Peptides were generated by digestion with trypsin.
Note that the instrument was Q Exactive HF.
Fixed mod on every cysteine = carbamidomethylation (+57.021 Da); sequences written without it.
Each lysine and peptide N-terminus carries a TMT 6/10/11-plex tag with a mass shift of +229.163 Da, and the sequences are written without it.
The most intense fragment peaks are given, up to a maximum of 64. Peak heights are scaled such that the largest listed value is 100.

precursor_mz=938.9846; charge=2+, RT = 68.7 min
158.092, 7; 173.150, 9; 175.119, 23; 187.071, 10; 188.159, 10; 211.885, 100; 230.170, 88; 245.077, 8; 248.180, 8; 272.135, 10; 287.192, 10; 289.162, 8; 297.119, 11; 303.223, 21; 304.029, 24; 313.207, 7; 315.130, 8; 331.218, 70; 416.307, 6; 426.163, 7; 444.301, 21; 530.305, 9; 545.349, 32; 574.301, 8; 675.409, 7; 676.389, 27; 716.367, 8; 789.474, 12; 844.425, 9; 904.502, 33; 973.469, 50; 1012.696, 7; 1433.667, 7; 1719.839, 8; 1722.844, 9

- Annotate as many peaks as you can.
  175.119 y1 +R; 289.162 y2 +N; 530.305 y4 +QL; 716.367 y6 +GE; 844.425 y7 +Q; 973.469 y8 +E; 1433.667 y12; 331.218 b1 +T; 444.301 b2 +I; 545.349 b3 +T; 676.389 b4 +M; 789.474 b5 +L; 904.502 b6 +D; 158.092 y1-NH3; 272.135 y2-NH3; 303.223 a1; 416.307 a2; 187.071 internal GE; 245.077 internal DE; 297.119 internal EQG-H2O; 315.130 internal EQG; 230.170 whole tag

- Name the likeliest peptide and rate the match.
  TITMLDEQGEQLNR
Confidence in the match: 99%
Alternatives: n/a

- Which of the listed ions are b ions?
  b1, b2, b3, b4, b5 and b6.

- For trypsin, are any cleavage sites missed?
  Count: 0.

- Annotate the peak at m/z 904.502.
  m/z 904.502 is b6: the first 6 residues (TITMLD), charge 1+.